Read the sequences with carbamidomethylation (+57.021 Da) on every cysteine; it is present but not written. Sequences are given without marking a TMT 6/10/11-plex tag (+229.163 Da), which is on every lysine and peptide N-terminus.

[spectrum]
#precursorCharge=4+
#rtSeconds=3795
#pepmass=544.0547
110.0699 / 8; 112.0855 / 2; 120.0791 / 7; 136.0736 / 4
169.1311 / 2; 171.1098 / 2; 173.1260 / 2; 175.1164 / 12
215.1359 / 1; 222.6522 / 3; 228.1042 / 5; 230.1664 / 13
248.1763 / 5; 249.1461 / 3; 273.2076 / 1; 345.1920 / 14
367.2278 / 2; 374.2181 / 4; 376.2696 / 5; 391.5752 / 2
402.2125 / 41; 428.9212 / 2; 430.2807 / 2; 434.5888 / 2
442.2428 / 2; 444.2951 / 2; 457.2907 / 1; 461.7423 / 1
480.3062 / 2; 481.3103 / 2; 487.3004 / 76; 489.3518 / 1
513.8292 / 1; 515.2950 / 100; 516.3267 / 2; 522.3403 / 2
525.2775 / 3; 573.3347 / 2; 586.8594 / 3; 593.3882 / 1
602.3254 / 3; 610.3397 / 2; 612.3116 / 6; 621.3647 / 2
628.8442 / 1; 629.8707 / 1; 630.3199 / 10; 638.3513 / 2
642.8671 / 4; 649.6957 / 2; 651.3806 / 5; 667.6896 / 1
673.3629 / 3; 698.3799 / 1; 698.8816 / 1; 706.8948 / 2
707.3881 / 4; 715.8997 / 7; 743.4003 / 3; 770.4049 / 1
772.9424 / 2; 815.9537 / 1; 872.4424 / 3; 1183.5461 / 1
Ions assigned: 175.1164 -> y_1 +R; 444.2951 -> y_3 +IR; 222.6522 -> y_3^2+; 573.3347 -> y_4 +E; 522.3403 -> y_6^2+ +IK; 586.8594 -> y_7^2+ +E; 391.5752 -> y_7^3+; 651.3806 -> y_8^2+ +E; 434.5888 -> y_8^3+; 715.8997 -> y_9^2+ +E; 515.2950 -> y_10^3+ +L; 815.9537 -> y_11^2+ +S; 610.3397 -> y_13^3+ +PT; 345.1920 -> b_1 +D; 442.2428 -> b_2 +P; 630.3199 -> b_4 +TS; 743.4003 -> b_5 +L; 872.4424 -> b_6 +E; 513.8292 -> y_6-17^2+; 642.8671 -> y_8-17^2+; 706.8948 -> y_9-18^2+; 707.3881 -> y_9-17^2+; 525.2775 -> b_3-18; 612.3116 -> b_4-18; 602.3254 -> a_4; 487.3004 -> int KE; 112.0855 -> imm R-17; 230.1664 -> tag ion
Candidates:
1. DPTSLEEEIKEIRR (prob. 99%)
Error: -11.9 ppm
Bond coverage: 11 of 13
From protein: Glycerol-3-phosphate acyltransferase 4 (Gpat4, Q8K2C8)
Taxon: Mus musculus

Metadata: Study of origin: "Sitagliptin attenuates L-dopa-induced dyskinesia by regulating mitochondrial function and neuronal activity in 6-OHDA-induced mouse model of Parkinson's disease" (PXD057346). The sample comes from Mus musculus. Conditions of this sample: run type: fraction series; material: striatum; mixed conditions: vehicle + L-dopa and sitagliptin + L-dopa; fraction: fraction 09. The protease used was trypsin. Data were collected with HCD fragmentation on Orbitrap Exploris 240.